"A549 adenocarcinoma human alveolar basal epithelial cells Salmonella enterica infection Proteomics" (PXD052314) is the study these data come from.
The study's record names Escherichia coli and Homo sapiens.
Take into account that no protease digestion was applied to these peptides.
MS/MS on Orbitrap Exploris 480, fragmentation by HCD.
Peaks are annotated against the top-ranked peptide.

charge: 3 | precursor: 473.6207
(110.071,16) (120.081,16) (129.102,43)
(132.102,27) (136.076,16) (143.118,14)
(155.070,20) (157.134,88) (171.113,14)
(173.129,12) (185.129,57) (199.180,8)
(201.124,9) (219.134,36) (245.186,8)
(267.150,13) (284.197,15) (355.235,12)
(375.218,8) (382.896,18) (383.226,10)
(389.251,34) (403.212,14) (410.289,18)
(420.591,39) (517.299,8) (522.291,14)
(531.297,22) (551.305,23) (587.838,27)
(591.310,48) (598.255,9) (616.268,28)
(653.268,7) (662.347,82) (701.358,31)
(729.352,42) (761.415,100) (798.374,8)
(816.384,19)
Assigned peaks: Imm-H 110.07; y1 132.10; y2 245.19; b4-H2O++ 267.15; b9-H2O++ 522.29; b9++ 531.30; b4 551.31; b10++ 587.84
Top hit: REKHPDGKILII
Confidence: strong
Modifications: none; Molecular formula: C64H111N19O17; Error: -0.2 ppm; Share of listed intensity explained: 14%; Cleavages seen: 4 of 11; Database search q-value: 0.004; Protein match: ATP-citrate synthase (ACLY, P53396); Measured neutral mass: 1417.840 Da; Residues the ladder does not order: R1-H4, P5-I9